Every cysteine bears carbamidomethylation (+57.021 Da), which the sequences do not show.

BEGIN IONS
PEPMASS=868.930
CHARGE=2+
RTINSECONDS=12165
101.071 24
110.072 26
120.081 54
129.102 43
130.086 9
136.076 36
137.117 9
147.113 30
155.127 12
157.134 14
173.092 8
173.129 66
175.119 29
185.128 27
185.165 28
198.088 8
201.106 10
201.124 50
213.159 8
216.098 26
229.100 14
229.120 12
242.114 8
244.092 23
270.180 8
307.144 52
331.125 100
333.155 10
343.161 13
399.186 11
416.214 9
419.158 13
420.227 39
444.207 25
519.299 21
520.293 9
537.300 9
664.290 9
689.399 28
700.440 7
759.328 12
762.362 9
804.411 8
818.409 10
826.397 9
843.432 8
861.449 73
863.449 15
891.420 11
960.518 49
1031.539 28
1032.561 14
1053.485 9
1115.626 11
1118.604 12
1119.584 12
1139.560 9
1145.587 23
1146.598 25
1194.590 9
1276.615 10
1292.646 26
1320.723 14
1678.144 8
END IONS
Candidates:
1. TNDLFN(+0.98)AVGDGIVLCK (leaning, 80%)
2. TNDLFNAVGDGIVLCK selected as M+1 (doubtful, 15%)
The extra dalton could be deamidation or an isotope peak.
Observed mass: 1735.845 Da
Assigned peaks under the best match: 331.125 (b3) | 861.449 (y8) | 120.081 (imm. F) | 307.144 (y2) | 201.124 (int(DL-CO)) | 960.518 (y9) | 129.102 (y1-H2O) | 420.227 (y3) | 147.113 (y1) | 185.165 (int(IV-CO)) | 1031.539 (y10) | 689.399 (y6) | 216.098 (b2) | 1146.598 (y11) | 444.207 (b4) | 519.299 (y4) | 343.161 (int(NDL)) | 759.328 (b7-H2O) | 229.120 (int(DL)) | 1276.615 (y12-NH3) | 818.409 (y15^2) | 416.214 (a4) | 130.086 (y1-NH3) | 270.180 (int(GIV)) | 213.159 (int(IV)) | 843.432 (y8-H2O) | 198.088 (b2-H2O)

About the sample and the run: Species of origin: Homo sapiens. Conditions of this sample: material: formalin-fixed paraffin-embedded tumor tissue; clinical group: diffuse large B-cell lymphoma; mixed: patient tumor and super-SILAC cell line standard; extract: tryptic peptides, strong anion exchange fractionation. Which fragmentation method? HCD.